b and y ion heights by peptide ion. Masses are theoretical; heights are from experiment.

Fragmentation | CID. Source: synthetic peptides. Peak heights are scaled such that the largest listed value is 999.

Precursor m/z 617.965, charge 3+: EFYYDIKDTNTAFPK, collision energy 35
* 196.121 / 3 [y3++]
* 244.166 / 195 [y2]
* 277.118 / 34 [b2]
* 282.163 / 32 [y5++]
* 339.184 / 24 [y6++]
* 389.708 / 44 [y7++]
* 391.234 / 194 [y3]
* 440.182 / 15 [b3]
* 447.222 / 15 [y8++]
* 462.271 / 259 [y4]
* 511.269 / 837 [y9++]
* 563.319 / 328 [y5]
* 567.811 / 674 [y10++]
* 588.266 / 18 [b9++]
* 603.245 / 15 [b4]
* 625.325 / 830 [y11++]
* 677.362 / 204 [y6]
* 706.856 / 999 [y12++]
* 718.272 / 56 [b5]
* 731.330 / 17 [b12++]
* 778.409 / 53 [y7]
* 788.388 / 585 [y13++]
* 831.356 / 9 [b6]
* 893.436 / 82 [y8]
* 959.451 / 13 [b7]
* 1074.478 / 3 [b8]
* 1175.526 / 2 [b9]

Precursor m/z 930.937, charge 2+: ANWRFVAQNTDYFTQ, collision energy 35
* 372.167 / 4 [b3]
* 395.193 / 121 [y3]
* 423.224 / 2 [b7++]
* 487.254 / 3 [b8++]
* 528.268 / 116 [b4]
* 544.275 / 4 [b9++]
* 558.256 / 108 [y4]
* 594.799 / 16 [b10++]
* 652.313 / 46 [b11++]
* 673.283 / 44 [y5]
* 675.336 / 105 [b5]
* 733.844 / 116 [b12++]
* 745.357 / 12 [y12++]
* 774.330 / 999 [y6]
* 774.405 / 999 [b6]
* 807.378 / 286 [b13++]
* 838.397 / 218 [y13++]
* 845.442 / 504 [b7]
* 857.902 / 884 [b14++]
* 888.373 / 295 [y7]
* 895.418 / 45 [y14++]
* 973.500 / 601 [b8]
* 1016.432 / 244 [y8]
* 1087.469 / 712 [y9]
* 1087.543 / 712 [b9]
* 1186.537 / 47 [y10]
* 1188.591 / 241 [b10]
* 1303.618 / 452 [b11]
* 1333.606 / 81 [y11]
* 1466.681 / 585 [b12]
* 1489.707 / 35 [y12]
* 1613.750 / 617 [b13]
* 1675.786 / 4 [y13]
* 1714.797 / 114 [b14]

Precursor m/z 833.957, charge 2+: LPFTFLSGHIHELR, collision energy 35
* 288.203 / 200 [y2]
* 358.213 / 32 [b3]
* 417.246 / 124 [y3]
* 431.238 / 34 [y7++]
* 459.260 / 50 [b4]
* 474.754 / 21 [y8++]
* 531.296 / 33 [y9++]
* 554.305 / 531 [y4]
* 557.308 / 17 [b10++]
* 604.830 / 80 [y10++]
* 606.329 / 197 [b5]
* 625.838 / 4 [b11++]
* 655.354 / 393 [y11++]
* 667.389 / 248 [y5]
* 690.359 / 49 [b12++]
* 719.413 / 169 [b6]
* 728.888 / 474 [y12++]
* 746.901 / 24 [b13++]
* 777.415 / 828 [y13++]
* 804.448 / 363 [y6]
* 806.445 / 100 [b7]
* 861.469 / 637 [y7]
* 863.466 / 98 [b8]
* 948.501 / 999 [y8]
* 1000.525 / 219 [b9]
* 1061.585 / 607 [y9]
* 1113.609 / 354 [b10]
* 1208.653 / 248 [y10]
* 1250.668 / 146 [b11]
* 1309.701 / 214 [y11]
* 1379.711 / 302 [b12]
* 1456.770 / 116 [y12]
* 1492.795 / 116 [b13]
* 1553.822 / 2 [y13]

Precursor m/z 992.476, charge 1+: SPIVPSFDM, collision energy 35
* 298.176 / 9 [b3]
* 397.245 / 46 [b4]
* 412.154 / 27 [y3]
* 494.297 / 9 [b5]
* 499.186 / 12 [y4]
* 581.329 / 10 [b6]
* 596.238 / 999 [y5]
* 695.307 / 143 [y6]
* 728.398 / 77 [b7]
* 808.391 / 6 [y7]
* 843.425 / 96 [b8]
* 905.444 / 10 [y8]

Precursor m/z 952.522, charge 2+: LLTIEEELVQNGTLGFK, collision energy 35
* 294.181 / 54 [y2]
* 328.223 / 14 [b3]
* 351.203 / 314 [y3]
* 441.307 / 19 [b4]
* 464.287 / 188 [y4]
* 482.267 / 5 [y9++]
* 565.334 / 118 [y5]
* 570.350 / 39 [b5]
* 603.330 / 4 [y11++]
* 622.356 / 476 [y6]
* 699.392 / 42 [b6]
* 732.372 / 11 [y13++]
* 736.399 / 695 [y7]
* 788.914 / 29 [y14++]
* 828.435 / 179 [b7]
* 839.438 / 40 [y15++]
* 864.457 / 999 [y8]
* 941.519 / 198 [b8]
* 963.526 / 488 [y9]
* 1040.587 / 610 [b9]
* 1076.610 / 216 [y10]
* 1168.646 / 327 [b10]
* 1205.652 / 138 [y11]
* 1282.689 / 181 [b11]
* 1334.695 / 148 [y12]
* 1339.710 / 94 [b12]
* 1440.758 / 72 [b13]
* 1463.738 / 100 [y13]
* 1553.842 / 151 [b14]
* 1576.822 / 29 [y14]
* 1610.864 / 99 [b15]
* 1677.869 / 25 [y15]
* 1757.932 / 88 [b16]
* 1790.953 / 1 [y16]

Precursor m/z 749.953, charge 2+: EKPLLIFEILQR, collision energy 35
* 258.145 / 31 [b2]
* 303.178 / 72 [y2]
* 355.198 / 5 [b3]
* 403.232 / 1 [y6++]
* 416.262 / 108 [y3]
* 421.263 / 4 [b7++]
* 459.774 / 1 [y7++]
* 468.282 / 32 [b4]
* 485.784 / 6 [b8++]
* 516.316 / 3 [y8++]
* 529.346 / 124 [y4]
* 542.326 / 1 [b9++]
* 581.366 / 98 [b5]
* 621.384 / 561 [y10++]
* 658.388 / 171 [y5]
* 685.432 / 177 [y11++]
* 694.450 / 111 [b6]
* 805.457 / 674 [y6]
* 841.518 / 36 [b7]
* 918.541 / 521 [y7]
* 970.561 / 44 [b8]
* 1031.625 / 233 [y8]
* 1083.645 / 47 [b9]
* 1144.709 / 42 [y9]
* 1196.729 / 71 [b10]
* 1241.762 / 999 [y10]
* 1324.787 / 35 [b11]
* 1369.857 / 2 [y11]

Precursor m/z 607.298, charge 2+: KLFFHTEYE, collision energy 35
* 242.186 / 27 [b2]
* 311.124 / 377 [y2]
* 337.195 / 4 [b5++]
* 387.719 / 18 [b6++]
* 389.255 / 61 [b3]
* 413.174 / 3 [y6++]
* 440.166 / 11 [y3]
* 452.240 / 127 [b7++]
* 486.709 / 3 [y7++]
* 533.771 / 999 [b8++]
* 536.323 / 131 [b4]
* 541.214 / 81 [y4]
* 543.251 / 20 [y8++]
* 673.382 / 268 [b5]
* 678.273 / 222 [y5]
* 774.430 / 93 [b6]
* 825.341 / 230 [y6]
* 903.472 / 486 [b7]
* 972.410 / 228 [y7]
* 1066.536 / 125 [b8]
* 1085.494 / 204 [y8]

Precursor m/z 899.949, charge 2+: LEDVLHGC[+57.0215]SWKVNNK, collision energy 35
* 261.156 / 25 [y2]
* 358.161 / 260 [b3]
* 375.199 / 243 [y3]
* 438.240 / 7 [y7++]
* 457.229 / 182 [b4]
* 462.716 / 5 [b8++]
* 474.267 / 287 [y4]
* 506.232 / 10 [b9++]
* 518.256 / 10 [y8++]
* 546.766 / 19 [y9++]
* 570.313 / 118 [b5]
* 599.271 / 28 [b10++]
* 602.362 / 217 [y5]
* 615.296 / 316 [y10++]
* 663.319 / 124 [b11++]
* 671.838 / 225 [y11++]
* 707.372 / 598 [b6]
* 712.853 / 165 [b12++]
* 721.372 / 508 [y12++]
* 764.394 / 148 [b7]
* 769.875 / 197 [b13++]
* 778.886 / 553 [y13++]
* 788.441 / 104 [y6]
* 826.896 / 546 [b14++]
* 843.407 / 106 [y14++]
* 875.473 / 151 [y7]
* 924.424 / 193 [b8]
* 1011.456 / 89 [b9]
* 1035.504 / 160 [y8]
* 1092.526 / 999 [y9]
* 1197.536 / 210 [b10]
* 1229.584 / 749 [y10]
* 1325.631 / 344 [b11]
* 1342.668 / 169 [y11]
* 1424.699 / 175 [b12]
* 1441.737 / 18 [y12]
* 1538.742 / 148 [b13]
* 1556.764 / 10 [y13]
* 1652.785 / 8 [b14]